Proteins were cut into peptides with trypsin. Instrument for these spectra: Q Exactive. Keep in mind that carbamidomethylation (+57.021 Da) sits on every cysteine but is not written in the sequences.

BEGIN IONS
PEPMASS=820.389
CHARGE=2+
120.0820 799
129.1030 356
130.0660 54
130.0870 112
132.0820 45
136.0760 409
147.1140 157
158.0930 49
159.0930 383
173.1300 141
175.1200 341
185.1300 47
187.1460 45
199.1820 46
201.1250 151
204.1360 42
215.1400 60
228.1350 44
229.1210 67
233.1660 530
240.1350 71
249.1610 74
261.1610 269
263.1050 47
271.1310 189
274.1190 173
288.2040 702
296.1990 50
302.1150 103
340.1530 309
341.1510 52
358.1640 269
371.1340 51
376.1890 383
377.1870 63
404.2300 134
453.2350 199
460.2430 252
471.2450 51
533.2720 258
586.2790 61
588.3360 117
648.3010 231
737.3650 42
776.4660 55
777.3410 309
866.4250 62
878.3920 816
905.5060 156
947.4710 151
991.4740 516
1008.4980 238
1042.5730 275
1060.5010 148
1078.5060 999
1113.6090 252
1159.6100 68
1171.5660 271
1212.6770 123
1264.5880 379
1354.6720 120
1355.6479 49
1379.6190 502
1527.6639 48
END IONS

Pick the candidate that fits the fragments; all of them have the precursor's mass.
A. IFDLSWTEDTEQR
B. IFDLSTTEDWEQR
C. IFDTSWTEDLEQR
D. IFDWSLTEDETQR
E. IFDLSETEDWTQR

The answer is D.

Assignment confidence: high, 99%
Explained peaks: 120.0820 Imm-F; 158.0930 y1-NH3; 159.0930 Imm-W; 173.1300 internal-SL-CO; 175.1200 y1; 187.1460 internal-LT-CO; 201.1250 internal-SL; 215.1400 internal-LT; 233.1660 a2; 261.1610 b2; 263.1050 internal-FD; 274.1190 internal-WS; 302.1150 internal-DW; 376.1890 b3; 404.2300 y3; 533.2720 y4; 648.3010 y5; 777.3410 y6; 878.3920 y7; 991.4740 y8; 1060.5010 y9-H2O; 1078.5060 y9; 1264.5880 y10; 1379.6190 y11